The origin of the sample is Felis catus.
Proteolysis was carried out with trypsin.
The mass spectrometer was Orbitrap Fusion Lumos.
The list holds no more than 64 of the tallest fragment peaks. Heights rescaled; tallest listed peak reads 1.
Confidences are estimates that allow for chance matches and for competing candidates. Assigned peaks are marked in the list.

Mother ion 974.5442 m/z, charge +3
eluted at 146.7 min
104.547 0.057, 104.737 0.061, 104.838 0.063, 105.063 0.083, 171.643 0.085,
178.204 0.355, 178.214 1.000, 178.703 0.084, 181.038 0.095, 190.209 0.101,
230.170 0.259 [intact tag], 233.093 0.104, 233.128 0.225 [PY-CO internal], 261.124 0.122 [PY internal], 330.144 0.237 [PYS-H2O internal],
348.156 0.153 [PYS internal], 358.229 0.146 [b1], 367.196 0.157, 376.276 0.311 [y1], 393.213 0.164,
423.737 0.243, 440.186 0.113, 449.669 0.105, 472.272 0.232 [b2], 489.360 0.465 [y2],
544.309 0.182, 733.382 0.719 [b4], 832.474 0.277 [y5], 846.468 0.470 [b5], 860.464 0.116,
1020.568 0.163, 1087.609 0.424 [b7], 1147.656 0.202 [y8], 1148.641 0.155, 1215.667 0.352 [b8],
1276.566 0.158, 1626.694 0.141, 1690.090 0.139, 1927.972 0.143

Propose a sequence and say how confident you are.
[TMT6plex]-QNFNLQLQPYSLVTTLNNDLK[TMT6plex] - very strong, 99%

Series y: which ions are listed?
y1, y2, y5 and y8.

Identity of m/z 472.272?
m/z 472.272 = b2; the first 2 residues (QN), charge 1+.